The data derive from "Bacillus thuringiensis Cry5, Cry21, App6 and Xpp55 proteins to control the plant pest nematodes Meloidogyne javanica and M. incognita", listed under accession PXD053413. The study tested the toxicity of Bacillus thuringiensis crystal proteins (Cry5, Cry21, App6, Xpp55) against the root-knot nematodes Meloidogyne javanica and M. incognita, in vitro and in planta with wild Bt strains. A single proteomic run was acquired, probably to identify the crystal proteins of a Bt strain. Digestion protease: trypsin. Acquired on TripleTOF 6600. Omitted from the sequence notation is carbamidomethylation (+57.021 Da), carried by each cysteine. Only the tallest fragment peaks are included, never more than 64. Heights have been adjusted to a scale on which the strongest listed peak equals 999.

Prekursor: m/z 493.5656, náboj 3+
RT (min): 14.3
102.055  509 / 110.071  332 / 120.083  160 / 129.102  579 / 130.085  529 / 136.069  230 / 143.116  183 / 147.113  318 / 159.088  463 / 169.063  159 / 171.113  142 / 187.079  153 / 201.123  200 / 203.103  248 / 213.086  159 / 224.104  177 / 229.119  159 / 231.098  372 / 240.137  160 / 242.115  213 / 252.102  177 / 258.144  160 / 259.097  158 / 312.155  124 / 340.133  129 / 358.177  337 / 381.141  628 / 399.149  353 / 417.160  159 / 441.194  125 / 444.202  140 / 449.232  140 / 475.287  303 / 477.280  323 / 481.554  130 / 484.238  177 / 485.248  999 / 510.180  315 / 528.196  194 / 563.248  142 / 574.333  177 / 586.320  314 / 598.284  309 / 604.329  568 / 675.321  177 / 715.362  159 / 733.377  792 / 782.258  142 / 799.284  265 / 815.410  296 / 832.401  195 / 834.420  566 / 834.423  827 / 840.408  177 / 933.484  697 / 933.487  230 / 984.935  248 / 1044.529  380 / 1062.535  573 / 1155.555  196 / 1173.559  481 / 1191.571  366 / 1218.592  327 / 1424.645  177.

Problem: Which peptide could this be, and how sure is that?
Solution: EGTEEVTEEEKAK (confidence 99%)

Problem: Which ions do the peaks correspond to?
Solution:
147.113,y1
475.287,y4
604.329,y5
733.377,y6
834.420,y7
933.487,y8
1062.535,y9
1191.571,y10
675.321,y12^2+
417.160,b4
129.102,y1-18
130.085,y1-17
201.123,y2-17
586.320,y5-18
715.362,y6-18
1044.529,y9-18
1173.559,y10-18
169.063,b2-18
399.149,b4-18
528.196,b5-18
102.055,a1

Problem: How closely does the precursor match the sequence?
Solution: Compared with the calculated m/z (493.5667), the error amounts to -2.3 ppm.

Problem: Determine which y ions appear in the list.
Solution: y1, y4, y5, y6, y7, y8, y9, y10 and y12.